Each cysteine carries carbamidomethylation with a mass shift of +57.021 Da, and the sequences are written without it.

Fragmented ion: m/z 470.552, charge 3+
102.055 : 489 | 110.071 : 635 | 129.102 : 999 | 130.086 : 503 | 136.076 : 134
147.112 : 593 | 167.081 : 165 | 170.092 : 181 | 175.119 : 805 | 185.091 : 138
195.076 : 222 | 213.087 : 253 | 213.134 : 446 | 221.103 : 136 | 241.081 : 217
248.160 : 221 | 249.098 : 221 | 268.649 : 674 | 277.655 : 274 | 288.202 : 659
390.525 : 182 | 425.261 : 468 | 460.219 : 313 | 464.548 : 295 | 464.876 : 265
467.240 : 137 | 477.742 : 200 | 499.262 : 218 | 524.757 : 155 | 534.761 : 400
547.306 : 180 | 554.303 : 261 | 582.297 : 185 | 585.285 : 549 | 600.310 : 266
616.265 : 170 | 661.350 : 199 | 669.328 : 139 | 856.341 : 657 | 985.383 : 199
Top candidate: [Gln->pyro-Glu]-QETNREDEHLR - firm
Modified residues: cyclisation to pyroglutamate on the N-terminus | Chemical formula: C56H88N20O23 | Calculated mass: 1408.6331 Da | Intensity explained: 60% | Backbone bonds with an ion: 8 of 10 | Measured neutral mass: 1408.634 Da
Annotated peaks: immonium E 102.055, immonium H 110.071, y1 175.119, a2 213.087, y3^2 213.134, b2 241.081, y4-H2O^2 268.649, y4^2 277.655, y2 288.202, y9^3 390.525, y3 425.261, precursor-H2O^3 464.548, precursor-NH3^3 464.876, y7^2 477.742, y8^2 534.761, y4 554.303, y9^2 585.285, y5 669.328, b7 856.341, b8 985.383

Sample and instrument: Sample organism: Homo sapiens. The digest was prepared with trypsin. These are HCD spectra.